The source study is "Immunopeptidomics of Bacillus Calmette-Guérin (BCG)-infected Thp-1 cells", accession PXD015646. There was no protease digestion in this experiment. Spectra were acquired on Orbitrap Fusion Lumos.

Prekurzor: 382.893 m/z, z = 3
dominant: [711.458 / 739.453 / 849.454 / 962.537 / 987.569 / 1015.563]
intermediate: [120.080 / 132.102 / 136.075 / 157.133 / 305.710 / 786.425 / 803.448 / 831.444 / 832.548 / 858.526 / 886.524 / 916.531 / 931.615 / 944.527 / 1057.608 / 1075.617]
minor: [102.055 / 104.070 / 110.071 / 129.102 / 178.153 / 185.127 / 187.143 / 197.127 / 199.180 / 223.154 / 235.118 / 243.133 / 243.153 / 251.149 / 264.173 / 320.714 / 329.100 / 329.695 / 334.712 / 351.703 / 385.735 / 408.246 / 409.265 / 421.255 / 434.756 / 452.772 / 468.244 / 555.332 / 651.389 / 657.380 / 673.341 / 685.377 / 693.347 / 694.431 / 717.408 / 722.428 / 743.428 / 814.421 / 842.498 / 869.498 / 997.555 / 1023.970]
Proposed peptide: ALLRREFEL [99%]
Modifications: none; Molecular formula: C52H87N15O14; Bonds covered: 8 of 8; Observed mass: 1145.657 Da; Residues the ladder does not order: none
Assignments:
mz,ion
102.055,imm. E
120.080,imm. F
132.102,y(1)
157.133,a(2)
185.127,b(2)
243.133,y(2)-H2O
305.710,b(5)++
434.756,b(7)-H2O++
555.332,int LRRE
693.347,y(5)
711.458,a(6)
722.428,b(6)-NH3
739.453,b(6)
831.444,y(6)-H2O
849.454,y(6)
858.526,a(7)
869.498,b(7)-NH3
886.524,b(7)
944.527,y(7)-H2O
962.537,y(7)
987.569,a(8)
997.555,b(8)-H2O
1015.563,b(8)
1057.608,y(8)-H2O
1075.617,y(8)